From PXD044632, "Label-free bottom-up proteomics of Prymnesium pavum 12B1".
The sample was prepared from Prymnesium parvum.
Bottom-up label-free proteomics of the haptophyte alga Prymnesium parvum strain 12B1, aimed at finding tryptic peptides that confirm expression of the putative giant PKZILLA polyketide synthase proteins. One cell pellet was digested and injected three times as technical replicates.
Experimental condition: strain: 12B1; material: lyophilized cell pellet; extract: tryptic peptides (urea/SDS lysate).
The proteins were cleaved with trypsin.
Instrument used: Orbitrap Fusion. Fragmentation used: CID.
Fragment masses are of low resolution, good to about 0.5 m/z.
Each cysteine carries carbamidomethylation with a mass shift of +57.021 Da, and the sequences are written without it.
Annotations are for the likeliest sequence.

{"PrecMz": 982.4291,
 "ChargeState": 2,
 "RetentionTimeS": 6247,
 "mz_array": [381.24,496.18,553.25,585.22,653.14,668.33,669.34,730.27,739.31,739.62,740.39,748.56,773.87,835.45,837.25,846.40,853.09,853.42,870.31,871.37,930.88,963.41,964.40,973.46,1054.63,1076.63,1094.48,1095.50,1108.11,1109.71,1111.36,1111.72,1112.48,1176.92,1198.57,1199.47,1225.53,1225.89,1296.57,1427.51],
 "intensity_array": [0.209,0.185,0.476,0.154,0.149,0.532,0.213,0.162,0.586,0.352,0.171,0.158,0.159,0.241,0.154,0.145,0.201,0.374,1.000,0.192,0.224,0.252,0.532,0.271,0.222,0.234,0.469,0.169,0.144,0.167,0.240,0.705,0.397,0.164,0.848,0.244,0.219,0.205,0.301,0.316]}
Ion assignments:
381.24 y3 +FSK
496.18 y4 +D
553.25 y5 +G
668.33 y6 +D
739.31 y7 +A
870.31 y8 +M
1054.63 y10 +AL
1111.72 y11 +G
1198.57 y12 +S
653.14 b6
853.42 b8 +LS
1094.48 b11 +GAL
1225.53 b12 +M
1296.57 b13 +A
835.45 b8-H2O
963.41 b10-H2O
973.46 prec-H2O 2+
669.34 y6 isotope
871.37 y8 isotope
1095.50 b11 isotope
1199.47 y12 isotope
Peptide: DASTYDLSGALMADGDFSK - 99%
Elemental formula: C83H126N20O33S; Calculated monoisotopic mass: 1962.8517 Da; Precursor error: -4.1 ppm; Share of listed intensity explained: 65%; Bond coverage: 10 of 18; From protein: Pentapeptide repeat-containing protein (AB1Y20_009501, A0AB34K2C4); Observed mass: 1962.844 Da